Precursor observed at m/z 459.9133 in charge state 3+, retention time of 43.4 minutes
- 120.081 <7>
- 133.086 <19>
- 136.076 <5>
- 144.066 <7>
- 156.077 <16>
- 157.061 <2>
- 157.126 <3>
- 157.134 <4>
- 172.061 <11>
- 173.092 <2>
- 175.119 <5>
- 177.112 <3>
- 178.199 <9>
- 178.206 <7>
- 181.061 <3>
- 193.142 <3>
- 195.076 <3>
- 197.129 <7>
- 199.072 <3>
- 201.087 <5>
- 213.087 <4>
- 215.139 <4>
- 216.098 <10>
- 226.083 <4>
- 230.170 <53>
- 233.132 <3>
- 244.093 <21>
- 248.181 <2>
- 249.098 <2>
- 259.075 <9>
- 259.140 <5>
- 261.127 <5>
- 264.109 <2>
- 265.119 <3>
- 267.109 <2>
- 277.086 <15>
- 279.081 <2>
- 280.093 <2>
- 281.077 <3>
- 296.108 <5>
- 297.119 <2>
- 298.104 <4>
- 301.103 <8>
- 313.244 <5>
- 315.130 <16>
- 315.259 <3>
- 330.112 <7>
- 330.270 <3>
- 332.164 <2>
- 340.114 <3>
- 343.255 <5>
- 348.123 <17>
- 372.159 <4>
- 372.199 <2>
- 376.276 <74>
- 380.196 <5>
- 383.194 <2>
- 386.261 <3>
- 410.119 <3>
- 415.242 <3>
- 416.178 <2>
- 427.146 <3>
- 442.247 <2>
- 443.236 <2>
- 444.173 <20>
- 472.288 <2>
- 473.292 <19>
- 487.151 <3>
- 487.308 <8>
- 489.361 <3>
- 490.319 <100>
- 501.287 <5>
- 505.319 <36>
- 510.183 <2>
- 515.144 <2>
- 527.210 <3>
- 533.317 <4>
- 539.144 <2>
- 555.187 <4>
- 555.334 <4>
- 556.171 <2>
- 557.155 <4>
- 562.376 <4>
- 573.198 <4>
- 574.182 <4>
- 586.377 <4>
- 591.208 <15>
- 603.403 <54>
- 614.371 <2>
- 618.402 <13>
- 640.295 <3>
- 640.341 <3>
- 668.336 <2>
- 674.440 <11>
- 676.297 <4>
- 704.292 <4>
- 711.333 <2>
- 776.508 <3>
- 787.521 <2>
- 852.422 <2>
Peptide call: NEAEM(+15.99)LAINK(+229.16)
Probability correct: 0.99
Runners-up: none
Precursor error: +0.6 ppm
Intensity explained: 61%
Bonds covered: 8 of 9
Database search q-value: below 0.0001
Protein: Pyrethroid hydrolase Ces2e (Ces2e, Q8BK48)
Residues: 296-305
Organism: Mus musculus
Measured neutral mass: 1376.718 Da
Annotated peaks: 173.09 is int(EA-CO), 201.09 is int(EA), 216.10 is a2, 226.08 is b2-H2O, 230.17 is intact tag, 233.13 is int(M(+15.99)L-CO), 244.09 is b2, 259.08 is int(EM(+15.99)-H2O), 261.13 is int(M(+15.99)L), 277.09 is int(EM(+15.99)), 297.12 is b3-H2O, 298.10 is b3-NH3, 315.13 is b3, 330.11 is int(AEM(+15.99)-H2O), 332.16 is int(M(+15.99)LA), 348.12 is int(AEM(+15.99)), 376.28 is y1, 416.18 is a4, 427.15 is b4-NH3, 444.17 is b4, 473.29 is y2-NH3, 490.32 is y2, 527.21 is b5-CH4SO, 573.20 is b5-H2O, 574.18 is b5-NH3, 586.38 is y3-NH3, 591.21 is b5, 603.40 is y3, 640.30 is b6-CH4SO, 674.44 is y4, 676.30 is a6, 704.29 is b6, 711.33 is b7-CH4SO, 787.52 is y5

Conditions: Organism: Mus musculus. The digestion used trypsin. Mass spectrometer Orbitrap Fusion Lumos, fragmentation HCD.